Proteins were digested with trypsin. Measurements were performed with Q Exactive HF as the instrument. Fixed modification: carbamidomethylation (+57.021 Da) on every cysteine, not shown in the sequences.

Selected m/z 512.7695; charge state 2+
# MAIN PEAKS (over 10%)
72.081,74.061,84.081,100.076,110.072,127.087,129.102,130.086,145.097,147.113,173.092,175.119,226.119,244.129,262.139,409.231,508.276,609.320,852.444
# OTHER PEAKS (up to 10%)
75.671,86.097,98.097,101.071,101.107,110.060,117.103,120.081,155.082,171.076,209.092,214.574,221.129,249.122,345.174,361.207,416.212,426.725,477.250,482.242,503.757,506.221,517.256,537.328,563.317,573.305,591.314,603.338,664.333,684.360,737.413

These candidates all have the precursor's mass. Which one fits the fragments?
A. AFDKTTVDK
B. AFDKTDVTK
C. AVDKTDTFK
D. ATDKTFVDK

D; ATDKTFVDK.

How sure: 99%
Marked peaks: Imm-V at 72.08; Imm-T at 74.06; Imm-K-17 at 84.08; Imm-K at 101.11; Imm-F at 120.08; y1-18 at 129.10; y1-17 at 130.09; a2 at 145.10; y1 at 147.11; b2-18 at 155.08; b2 at 173.09; internal TF-28 at 221.13; y2-18 at 244.13; internal TF at 249.12; y2 at 262.14; internal TDK at 345.17; y3 at 361.21; b4 at 416.21; y7^2 at 426.73; y8^2 at 477.25; precursor-18^2 at 503.76; y4 at 508.28; b5 at 517.26; y5-18 at 591.31; y5 at 609.32; b6 at 664.33; y6 at 737.41; y7 at 852.44